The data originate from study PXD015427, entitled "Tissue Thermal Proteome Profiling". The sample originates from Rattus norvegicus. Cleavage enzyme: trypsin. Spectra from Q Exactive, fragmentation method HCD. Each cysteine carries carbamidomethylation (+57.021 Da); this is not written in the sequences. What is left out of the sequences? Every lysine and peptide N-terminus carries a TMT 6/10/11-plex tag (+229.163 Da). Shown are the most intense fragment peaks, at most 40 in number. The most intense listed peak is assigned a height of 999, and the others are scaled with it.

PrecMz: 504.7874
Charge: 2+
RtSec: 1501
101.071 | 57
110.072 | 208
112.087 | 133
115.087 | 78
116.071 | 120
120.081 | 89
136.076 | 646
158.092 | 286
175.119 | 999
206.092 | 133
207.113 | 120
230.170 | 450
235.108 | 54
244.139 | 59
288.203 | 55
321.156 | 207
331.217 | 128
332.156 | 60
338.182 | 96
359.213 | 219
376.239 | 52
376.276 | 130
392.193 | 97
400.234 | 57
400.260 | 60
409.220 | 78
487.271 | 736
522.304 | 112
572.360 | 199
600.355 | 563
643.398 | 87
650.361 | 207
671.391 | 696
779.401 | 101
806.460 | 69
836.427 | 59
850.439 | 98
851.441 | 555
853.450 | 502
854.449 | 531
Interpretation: EAGLSFR 75%; alternatively anything else 25%
Observed mass: 1007.560 Da
Peak annotations: immonium R-NH3 112.087 | immonium F 120.081 | y1-NH3 158.092 | y1 175.119 | cleaved tag 230.170 | a1 331.217 | b1 359.213 | y3-NH3 392.193 | y3 409.220 | b3 487.271 | y4 522.304 | a4 572.360 | b4 600.355 | y6 650.361